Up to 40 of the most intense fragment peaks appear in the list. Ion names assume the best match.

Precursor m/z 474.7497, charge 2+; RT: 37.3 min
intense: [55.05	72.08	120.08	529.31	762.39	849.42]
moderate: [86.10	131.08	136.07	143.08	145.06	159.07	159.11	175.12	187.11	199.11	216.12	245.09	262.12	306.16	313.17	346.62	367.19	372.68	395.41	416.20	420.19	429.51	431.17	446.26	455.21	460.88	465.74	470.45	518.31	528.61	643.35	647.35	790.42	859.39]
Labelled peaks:
m/z 72.08: Imm-V
m/z 86.10: Imm-L/I
m/z 159.11: a2
m/z 175.12: y1
m/z 187.11: b2
m/z 306.16: y2
m/z 372.68: y6-H2O^2
m/z 416.20: y7-H2O^2
m/z 431.17: b4
m/z 465.74: precursor-H2O^2
m/z 518.31: y4
m/z 647.35: y5
m/z 762.39: y6
m/z 849.42: y7
Candidate: VSDEVLMR
Match confidence: 0.99
PTMs: none
Formula: C39H69N11O14S
Monoisotopic mass: 947.4746 Da
Share of listed intensity explained: 47%
Cleavages seen: 6 of 7
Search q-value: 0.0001
Source protein: Cell division protein FtsZ (ftsZ, Q9V2S6)
Location: 220-227
Observed mass: 947.485 Da
Probably mixed in: SAFNPSGIR [z=2] - b4 420.19, y5 529.31, y6 643.35, y7 790.42

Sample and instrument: Sampled organism(s): Haloferax mediterranei ATCC 33500. Sample details: strain: R-4 (ATCC 33500); material: membrane fraction (detergent micelles); genotype: wild type; treatment: anaerobic with 50 mM nitrate (denitrifying); time: 6 days anaerobic incubation; medium: 20% salt water with 0.5% yeast extract; extract: Triton X-100 solubilised membrane proteins; method: reversed-phase peptide LC, positive ESI QTOF, Auto MS/MS. For digestion, trypsin was used. Method used for fragmentation: CID.